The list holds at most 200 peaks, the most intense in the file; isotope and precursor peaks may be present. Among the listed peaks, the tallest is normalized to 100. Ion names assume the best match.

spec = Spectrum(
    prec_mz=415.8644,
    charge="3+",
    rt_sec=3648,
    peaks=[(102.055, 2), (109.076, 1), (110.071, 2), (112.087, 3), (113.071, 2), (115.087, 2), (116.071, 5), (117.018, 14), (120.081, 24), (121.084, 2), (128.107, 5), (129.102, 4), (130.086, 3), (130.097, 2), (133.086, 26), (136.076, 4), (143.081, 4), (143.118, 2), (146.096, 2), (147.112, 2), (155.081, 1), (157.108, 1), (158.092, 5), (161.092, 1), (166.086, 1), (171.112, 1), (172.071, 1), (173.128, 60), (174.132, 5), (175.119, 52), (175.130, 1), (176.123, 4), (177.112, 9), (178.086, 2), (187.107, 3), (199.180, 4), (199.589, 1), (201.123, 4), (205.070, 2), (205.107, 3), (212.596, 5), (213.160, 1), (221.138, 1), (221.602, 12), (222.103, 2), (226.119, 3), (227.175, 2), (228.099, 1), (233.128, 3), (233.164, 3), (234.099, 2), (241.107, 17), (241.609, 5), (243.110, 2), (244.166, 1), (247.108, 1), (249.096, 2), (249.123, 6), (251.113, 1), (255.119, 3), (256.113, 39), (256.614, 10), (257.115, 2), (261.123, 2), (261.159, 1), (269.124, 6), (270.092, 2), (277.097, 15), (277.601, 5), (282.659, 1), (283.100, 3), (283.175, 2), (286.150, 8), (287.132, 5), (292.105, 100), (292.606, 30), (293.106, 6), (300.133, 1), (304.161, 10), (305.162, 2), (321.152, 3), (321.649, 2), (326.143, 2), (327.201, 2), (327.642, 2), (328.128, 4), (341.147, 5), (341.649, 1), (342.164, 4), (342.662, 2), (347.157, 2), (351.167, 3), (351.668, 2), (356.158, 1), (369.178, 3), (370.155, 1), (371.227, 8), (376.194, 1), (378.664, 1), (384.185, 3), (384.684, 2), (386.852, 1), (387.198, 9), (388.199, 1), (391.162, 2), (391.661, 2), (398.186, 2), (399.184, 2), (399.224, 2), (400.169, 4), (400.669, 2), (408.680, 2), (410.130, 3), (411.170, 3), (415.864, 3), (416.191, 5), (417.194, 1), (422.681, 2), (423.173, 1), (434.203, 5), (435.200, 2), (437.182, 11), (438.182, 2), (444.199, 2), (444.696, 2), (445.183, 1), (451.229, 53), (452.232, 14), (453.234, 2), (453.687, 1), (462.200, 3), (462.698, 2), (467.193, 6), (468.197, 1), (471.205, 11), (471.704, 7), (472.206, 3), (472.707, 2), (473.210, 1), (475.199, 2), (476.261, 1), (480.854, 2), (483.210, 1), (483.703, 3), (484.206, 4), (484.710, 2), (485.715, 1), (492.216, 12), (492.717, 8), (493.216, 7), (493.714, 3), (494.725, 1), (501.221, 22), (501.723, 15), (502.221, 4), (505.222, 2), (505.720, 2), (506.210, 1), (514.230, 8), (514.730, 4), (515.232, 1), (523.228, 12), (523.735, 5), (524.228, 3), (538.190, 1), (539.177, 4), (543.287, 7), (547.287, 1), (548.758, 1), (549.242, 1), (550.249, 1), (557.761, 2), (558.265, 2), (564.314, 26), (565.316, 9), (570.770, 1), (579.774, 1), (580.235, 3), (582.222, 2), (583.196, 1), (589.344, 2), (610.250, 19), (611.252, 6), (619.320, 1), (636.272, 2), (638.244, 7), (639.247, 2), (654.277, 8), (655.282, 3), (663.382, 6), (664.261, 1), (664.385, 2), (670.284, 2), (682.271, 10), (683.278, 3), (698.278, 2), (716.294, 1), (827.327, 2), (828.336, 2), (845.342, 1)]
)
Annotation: 102.06 (immonium E); 112.09 (immonium R-NH3); 120.08 (immonium F); 121.08 (immonium F M+1); 157.11 (y1-H2O); 158.09 (y1-NH3); 173.13 (a2); 174.13 (a2 M+1); 175.12 (y1); 176.12 (y1 M+1); 201.12 (b2); 226.12 (y3²⁺); 282.66 (y4²⁺); 286.15 (y2-H2O); 287.13 (y2-NH3); 304.16 (y2); 305.16 (y2 M+1); 386.85 (y10³⁺); 400.17 (y6-NH3²⁺); 400.67 (y6-NH3²⁺ M+1); 408.68 (y6²⁺); 415.86 (prec³⁺); 434.20 (y3-NH3); 444.20 (y7²⁺); 451.23 (y3); 452.23 (y3 M+1); 453.23 (y3 M+2); 494.73 (y8²⁺); 514.23 (y9-H2O²⁺); 514.73 (y9-H2O²⁺ M+1); 515.23 (y9-H2O²⁺ M+2); 547.29 (y4-NH3); 564.31 (y4); 565.32 (y4 M+1); 570.77 (y10-H2O²⁺); 579.77 (y10²⁺); 654.28 (a7); 655.28 (a7 M+1); 663.38 (y5); 664.26 (b7-H2O); 664.39 (y5 M+1); 682.27 (b7); 683.28 (b7 M+1)
Best candidate: SLGTADVIFER plus a calcium ion in place of two protons (+37.947 Da), site not determined
Probability correct: 90%
Protein match: LD24793p (Ref1, Q9V3E7)
Protein's organism: Drosophila melanogaster
Measured neutral mass: 1244.571 Da

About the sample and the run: organism=Drosophila melanogaster. The peptides result from digestion with trypsin. The fragmentation method was HCD, and the measurements were made on Q Exactive.